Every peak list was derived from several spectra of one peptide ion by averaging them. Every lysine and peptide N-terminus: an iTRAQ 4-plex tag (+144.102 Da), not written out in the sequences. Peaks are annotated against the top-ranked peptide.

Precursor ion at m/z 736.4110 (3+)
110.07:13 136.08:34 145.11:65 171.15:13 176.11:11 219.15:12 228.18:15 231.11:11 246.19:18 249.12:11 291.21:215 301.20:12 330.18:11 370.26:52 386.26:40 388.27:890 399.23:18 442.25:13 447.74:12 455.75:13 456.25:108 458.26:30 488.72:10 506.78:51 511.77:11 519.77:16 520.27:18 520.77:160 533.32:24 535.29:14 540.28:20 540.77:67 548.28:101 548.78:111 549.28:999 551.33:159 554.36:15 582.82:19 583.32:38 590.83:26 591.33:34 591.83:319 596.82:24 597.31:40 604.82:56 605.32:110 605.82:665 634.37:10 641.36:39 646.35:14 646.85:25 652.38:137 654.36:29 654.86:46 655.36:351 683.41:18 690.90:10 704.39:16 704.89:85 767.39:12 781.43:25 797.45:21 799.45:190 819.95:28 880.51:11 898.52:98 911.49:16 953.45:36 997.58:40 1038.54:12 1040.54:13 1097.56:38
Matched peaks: 549.28 -> b7 2+, 388.27 -> y2, 605.82 -> b8 2+, 655.36 -> b9 2+, 291.21 -> y1, 799.45 -> y5, 520.77 -> b6 2+, 551.33 -> y3, 652.38 -> y4, 456.25 -> b5 2+, 898.52 -> y6, 704.89 -> b10 2+, 540.77 -> b7-NH3 2+, 145.11 -> whole tag, 370.26 -> y2-H2O, 597.31 -> b8-NH3 2+, 997.58 -> y7, 1097.56 -> b7, 136.08 -> imm(Y), 819.95 -> b12-H2O 2+, 781.43 -> y5-H2O, 646.85 -> b9-NH3 2+, 533.32 -> y3-H2O, 596.82 -> b8-H2O 2+, 797.45 -> b4, 540.28 -> b7-H2O 2+, 399.23 -> b4 2+, 683.41 -> b3, 911.49 -> b5, 554.36 -> b2, 646.35 -> b9-H2O 2+, 110.07 -> imm(H), 1040.54 -> b6, 447.74 -> b5-NH3 2+, 249.12 -> FT internal, 231.11 -> FT-H2O internal, 880.51 -> y6-H2O, 511.77 -> b6-H2O 2+, 634.37 -> y4-H2O
Best candidate: HKENNEGIVVFTYPK
Estimated confidence: high, 99%
Other contenders: n/a
Modifications: only the fixed ones
Calculated mass: 2206.2112 Da
Residues whose order the peaks leave open: H1-K2

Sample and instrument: The sample material stems from Plasmodium falciparum. Fragmentation = HCD.